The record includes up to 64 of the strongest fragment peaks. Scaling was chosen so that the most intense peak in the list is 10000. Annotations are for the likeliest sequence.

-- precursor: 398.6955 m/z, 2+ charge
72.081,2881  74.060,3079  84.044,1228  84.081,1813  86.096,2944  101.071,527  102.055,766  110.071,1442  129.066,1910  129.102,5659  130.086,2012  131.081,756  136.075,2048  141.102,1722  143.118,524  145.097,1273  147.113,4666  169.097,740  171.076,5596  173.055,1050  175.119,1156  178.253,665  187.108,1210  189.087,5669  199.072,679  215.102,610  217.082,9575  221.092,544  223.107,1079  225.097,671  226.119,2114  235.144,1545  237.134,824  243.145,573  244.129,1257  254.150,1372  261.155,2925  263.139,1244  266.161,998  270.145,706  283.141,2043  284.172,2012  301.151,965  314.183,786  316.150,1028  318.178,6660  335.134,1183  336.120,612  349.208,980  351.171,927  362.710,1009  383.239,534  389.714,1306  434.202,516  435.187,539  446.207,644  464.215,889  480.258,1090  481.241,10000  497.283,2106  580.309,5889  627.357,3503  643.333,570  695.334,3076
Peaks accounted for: imm(V) (72.081); a1 (74.060); imm(K-NH3) (84.081); y1-H2O (129.102); y1-NH3 (130.086); imm(Y) (136.075); y1 (147.113); internal DV-CO (187.108); a2 (189.087); b2-H2O (199.072); internal DV (215.102); b2 (217.082); internal YG (221.092); internal VY-CO (235.144); y2-H2O (243.145); y2-NH3 (244.129); y2 (261.155); internal VY (263.139); y3-NH3 (301.151); b3 (316.150); y3 (318.178); internal YGN (335.134); internal VYGN (434.202); internal DVYG (435.187); y4-NH3 (464.215); y4 (481.241); y5 (580.309); y6 (695.334)
Peptide candidates: {"TDVYGNK": "99%"}
Modified residues: none
Theoretical neutral mass: 795.3763 Da
Mass error: +0.2 ppm
Bond coverage: 6 of 6
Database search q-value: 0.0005
Measured neutral mass: 795.376 Da
Residues the ladder does not order: none

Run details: Sample details: organism: Saccharomyces cerevisiae. Digested with trypsin. The experiment used HCD for fragmentation.